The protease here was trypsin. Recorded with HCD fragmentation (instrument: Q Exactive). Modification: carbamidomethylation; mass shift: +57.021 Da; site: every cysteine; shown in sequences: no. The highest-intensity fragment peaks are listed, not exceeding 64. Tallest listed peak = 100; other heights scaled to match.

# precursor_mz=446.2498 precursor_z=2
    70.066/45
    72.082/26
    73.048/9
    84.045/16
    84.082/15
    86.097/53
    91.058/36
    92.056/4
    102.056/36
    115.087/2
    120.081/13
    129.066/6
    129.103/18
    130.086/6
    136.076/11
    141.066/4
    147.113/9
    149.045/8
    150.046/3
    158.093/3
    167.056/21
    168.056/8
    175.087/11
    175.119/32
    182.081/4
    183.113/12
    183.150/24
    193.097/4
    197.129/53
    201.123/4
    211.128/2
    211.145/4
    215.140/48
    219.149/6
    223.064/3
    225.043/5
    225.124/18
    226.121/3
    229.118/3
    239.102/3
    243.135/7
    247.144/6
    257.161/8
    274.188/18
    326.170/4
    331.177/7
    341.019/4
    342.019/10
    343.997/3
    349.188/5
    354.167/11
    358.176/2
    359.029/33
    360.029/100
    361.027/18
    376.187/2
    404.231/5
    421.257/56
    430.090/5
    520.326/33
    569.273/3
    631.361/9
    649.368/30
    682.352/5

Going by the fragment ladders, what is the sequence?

For the precursor at m/z 446.2498 in charge state 2+, the neutral mass is 890.485 Da.

Reading the y ions from the C-terminus, with water plus a proton (19.018) as the start:
y1 175.119: +156.101 = R
y2 274.188: +99.069 = V
y3 421.257: +147.069 = F
y4 520.326: +99.069 = V
y5 649.368: +129.042 = E
Delta (MH+ - last y): 242.12 = maybe E + L/I, or K + N; order not shown

Reading, N- to C-terminus: [gap 242.12]EVFVR (unresolved stretches are given as masses).

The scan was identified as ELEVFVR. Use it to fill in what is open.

The gap of 242.12 is EL, calculated 242.127.
Whole peptide: calculated 890.486 Da, measured 890.485.

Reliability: very strong, 99%
Matched peaks: V immonium at 72.082 | E-H2O immonium at 84.045 | L/I immonium at 86.097 | a1 at 102.056 | F immonium at 120.081 | y1-NH3 at 158.093 | y1 at 175.119 | internal EV-CO at 201.123 | a2 at 215.140 | internal VF-CO at 219.149 | b2-H2O at 225.124 | internal EV at 229.118 | b2 at 243.135 | internal VF at 247.144 | y2-NH3 at 257.161 | y2 at 274.188 | b3-H2O at 354.167 | internal EVF-H2O at 358.176 | internal EVF at 376.187 | y3-NH3 at 404.231 | y3 at 421.257 | y4 at 520.326 | y5-H2O at 631.361 | y5 at 649.368